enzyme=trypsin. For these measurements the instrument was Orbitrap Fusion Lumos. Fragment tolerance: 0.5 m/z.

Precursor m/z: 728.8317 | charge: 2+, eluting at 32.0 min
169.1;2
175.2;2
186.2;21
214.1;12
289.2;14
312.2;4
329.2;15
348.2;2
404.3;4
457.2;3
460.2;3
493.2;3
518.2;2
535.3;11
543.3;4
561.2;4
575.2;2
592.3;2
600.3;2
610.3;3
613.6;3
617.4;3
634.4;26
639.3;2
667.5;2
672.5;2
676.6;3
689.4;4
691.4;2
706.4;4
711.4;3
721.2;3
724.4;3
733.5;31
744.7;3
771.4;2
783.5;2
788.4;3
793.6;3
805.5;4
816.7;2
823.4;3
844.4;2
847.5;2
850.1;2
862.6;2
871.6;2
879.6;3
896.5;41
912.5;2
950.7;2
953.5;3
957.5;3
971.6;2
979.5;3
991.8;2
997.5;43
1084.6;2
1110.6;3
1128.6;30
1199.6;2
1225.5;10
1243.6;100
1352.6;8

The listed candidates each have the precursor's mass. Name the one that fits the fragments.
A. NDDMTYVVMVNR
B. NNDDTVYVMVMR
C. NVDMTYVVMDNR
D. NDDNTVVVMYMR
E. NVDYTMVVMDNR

C - NVDMTYVVMDNR.

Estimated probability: 99%
Fragment ions: {"175.2": "y1 +R", "289.2": "y2 +N", "404.3": "y3 +D", "535.3": "y4 +M", "634.4": "y5 +V", "733.5": "y6 +V", "896.5": "y7 +Y", "997.5": "y8 +T", "1128.6": "y9 +M", "1243.6": "y10 +D", "214.1": "b2 +NV", "329.2": "b3 +D", "460.2": "b4 +M", "561.2": "b5 +T", "724.4": "b6 +Y", "823.4": "b7 +V", "518.2": "y4-NH3", "617.4": "y5-NH3", "979.5": "y8-H2O", "1110.6": "y9-H2O", "1225.5": "y10-H2O", "312.2": "b3-NH3", "543.3": "b5-H2O", "706.4": "b6-H2O", "805.5": "b7-H2O", "186.2": "a2"}